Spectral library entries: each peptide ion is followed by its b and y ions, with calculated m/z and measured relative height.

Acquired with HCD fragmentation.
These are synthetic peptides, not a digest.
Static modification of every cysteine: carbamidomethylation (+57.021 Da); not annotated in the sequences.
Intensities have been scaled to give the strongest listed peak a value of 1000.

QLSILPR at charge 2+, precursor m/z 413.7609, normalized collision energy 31
[175.119,162] [y1+] [242.150,62] [b2+] [249.674,12] [y4++] [272.172,352] [y2+] [293.190,29] [y5++]
[329.182,27] [b3+] [349.732,2] [y6++] [385.256,571] [y3+] [442.266,4] [b4+] [498.340,222] [y4+]
[555.350,73] [b5+] [585.372,1000] [y5+] [698.456,85] [y6+]

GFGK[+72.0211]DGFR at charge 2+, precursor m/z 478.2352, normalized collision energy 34
[175.119,276] [y1+] [205.097,142] [b2+] [262.119,19] [b3+] [322.187,37] [y2+] [347.680,34] [y5++]
[376.190,12] [y6++] [379.209,483] [y3+] [449.725,29] [y7++] [494.236,406] [y4+] [577.262,9] [b5+]
[694.352,138] [y5+] [751.373,1000] [y6+]

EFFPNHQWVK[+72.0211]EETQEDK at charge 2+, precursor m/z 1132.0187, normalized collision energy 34
[147.113,501] [y1+] [262.140,864] [y2+] [277.118,1000] [b2+] [391.182,356] [y3+] [519.241,267] [y4+]
[620.289,870] [y5+] [749.331,403] [y6+] [772.341,278] [b6+] [814.881,189] [y12++] [878.374,448] [y7+]
[900.400,325] [b7+] [920.429,322] [y14++] [1078.490,942] [y8+] [1086.479,209] [b8+] [1177.558,458] [y9+]
[1185.548,451] [b9+] [1363.638,622] [y10+] [1385.664,249] [b10+] [1491.696,157] [y11+] [1514.706,139] [b11+]
[1839.851,155] [y14+]

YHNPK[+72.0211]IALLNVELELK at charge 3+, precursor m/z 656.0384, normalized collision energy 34
[147.113,339] [y1+] [260.197,397] [y2+] [301.130,349] [b2+] [356.674,174] [b5++] [389.239,160] [y3+]
[413.216,142] [b6++] [415.172,582] [b3+] [448.735,283] [b7++] [502.324,365] [y4+] [631.366,524] [y5+]
[712.341,785] [b5+] [730.435,303] [y6+] [825.425,493] [b6+] [844.477,949] [y7+] [896.462,1000] [b7+]
[957.562,555] [y8+] [1009.547,424] [b8+] [1070.646,213] [y9+] [1141.683,162] [y10+] [1254.767,68] [y11+]

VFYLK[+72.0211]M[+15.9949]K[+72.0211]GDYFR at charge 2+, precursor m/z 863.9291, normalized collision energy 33
[175.119,225] [y1+] [247.144,1000] [b2+] [322.187,135] [y2+] [410.207,410] [b3+] [485.251,498] [y3+]
[502.729,26] [y7++] [523.292,46] [b4+] [600.278,117] [y4+] [602.787,197] [y8++] [657.299,627] [y5+]
[659.329,74] [y9++] [723.408,34] [b5+] [740.861,39] [y10++] [857.415,604] [y6+] [1004.451,637] [y7+]
[1204.567,530] [y8+] [1317.651,344] [y9+] [1480.714,187] [y10+]

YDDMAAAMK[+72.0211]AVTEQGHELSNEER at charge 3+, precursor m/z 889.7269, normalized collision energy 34
[175.119,408] [y1+] [279.098,224] [b2+] [304.162,175] [y2+] [394.124,1000] [b3+] [433.204,43] [y3+]
[634.279,259] [y5+] [714.821,165] [y12++] [747.363,253] [y6+] [764.355,115] [y13++] [799.874,193] [y14++]
[876.406,295] [y7+] [899.932,165] [y15++] [965.452,211] [y16++] [1000.971,183] [y17++] [1013.465,173] [y8+]
[1036.489,141] [y18++] [1070.486,494] [y9+] [1072.008,89] [y19++] [1182.510,69] [b21++] [1198.545,267] [y10+]
[1327.587,266] [y11+] [1428.635,615] [y12+] [1527.703,333] [y13+] [1598.740,262] [y14+] [1798.857,84] [y15+]

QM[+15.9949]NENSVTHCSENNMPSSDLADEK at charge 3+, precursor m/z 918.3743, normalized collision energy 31
[147.113,155] [y1+] [276.101,113] [b2+] [276.155,331] [y2+] [390.144,22] [b3+] [391.182,124] [y3+]
[462.219,151] [y4+] [481.227,184] [y9++] [519.187,23] [b4+] [575.304,107] [y5+] [633.230,20] [b5+]
[690.330,105] [y6+] [725.312,99] [y13++] [774.296,28] [b13++] [777.362,93] [y7+] [848.843,13] [y15++]
[864.395,177] [y8+] [920.378,9] [b8+] [961.447,1000] [y9+] [988.880,123] [b17++] [1017.431,19] [y18++]
[1060.947,5] [y19++] [1092.488,146] [y10+] [1206.531,72] [y11+] [1217.467,38] [b10+] [1320.574,55] [y12+]

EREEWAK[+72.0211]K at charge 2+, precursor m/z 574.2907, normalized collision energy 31
[147.113,799] [y1+] [286.151,119] [b2+] [347.229,1000] [y2+] [365.661,16] [b5++] [401.180,167] [b6++]
[415.194,51] [b3+] [418.266,114] [y3+] [501.238,21] [b7++] [509.769,234] [y7++] [544.236,135] [b4+]
[604.345,111] [y4+] [730.315,96] [b5+] [733.388,39] [y5+] [801.353,547] [b6+] [862.430,80] [y6+]
[1001.469,375] [b7+]

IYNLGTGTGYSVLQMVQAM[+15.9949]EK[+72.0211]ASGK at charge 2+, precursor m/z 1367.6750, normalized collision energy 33
[147.113,344] [y1+] [291.166,585] [y3+] [362.203,450] [y4+] [391.198,1000] [b3+] [838.398,446] [y7+]
[909.435,769] [y8+] [1037.493,428] [y9+]

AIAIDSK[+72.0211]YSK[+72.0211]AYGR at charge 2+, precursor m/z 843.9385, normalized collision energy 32
[175.119,295] [y1+] [185.128,348] [b2+] [232.140,1000] [y2+] [256.166,307] [b3+] [369.250,13] [b4+]
[386.216,51] [b7++] [395.204,91] [y3+] [466.241,131] [y4+] [467.748,6] [b8++] [484.277,2] [b5+]
[511.264,20] [b9++] [666.357,63] [y5+] [716.359,102] [y11++] [751.878,9] [y12++] [753.389,147] [y6+]
[771.425,8] [b7+] [808.420,8] [y13++] [916.452,206] [y7+] [934.488,774] [b8+] [1116.568,43] [y8+]
[1203.600,115] [y9+] [1221.636,5] [b10+] [1318.627,190] [y10+] [1431.711,59] [y11+] [1455.737,3] [b12+]
[1502.749,60] [y12+]

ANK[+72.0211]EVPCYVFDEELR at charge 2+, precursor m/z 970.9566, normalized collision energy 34
[175.119,427] [y1+] [186.087,195] [b2+] [288.203,307] [y2+] [386.203,1000] [b3+] [417.246,119] [y3+]
[515.246,476] [b4+] [546.288,524] [y4+] [614.314,119] [b5+] [661.315,112] [y5+] [808.384,193] [y6+]
[907.452,269] [y7+] [1070.515,198] [y8+]

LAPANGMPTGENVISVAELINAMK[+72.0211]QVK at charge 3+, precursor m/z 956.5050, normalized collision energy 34
[147.113,505] [y1+] [185.128,149] [b2+] [246.181,135] [y2+] [282.181,210] [b3+] [353.218,123] [b4+]
[374.240,277] [y3+] [574.356,526] [y4+] [705.396,372] [y5+] [776.433,329] [y6+] [890.476,1000] [y7+]
[1003.560,773] [y8+] [1116.645,234] [y9+] [1245.687,362] [y10+] [1316.724,346] [y11+] [1502.825,114] [y13+]

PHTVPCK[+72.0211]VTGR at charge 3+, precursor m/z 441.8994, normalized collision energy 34
[175.119,278] [y1+] [216.632,15] [y4++] [232.140,162] [y2+] [235.119,617] [b2+] [266.648,11] [b5++]
[316.690,20] [y5++] [333.188,959] [y3+] [336.167,195] [b3+] [346.663,216] [b6++] [396.705,11] [y6++]
[432.257,1000] [y4+] [435.235,390] [b4+] [532.288,44] [b5+] [632.373,439] [y5+]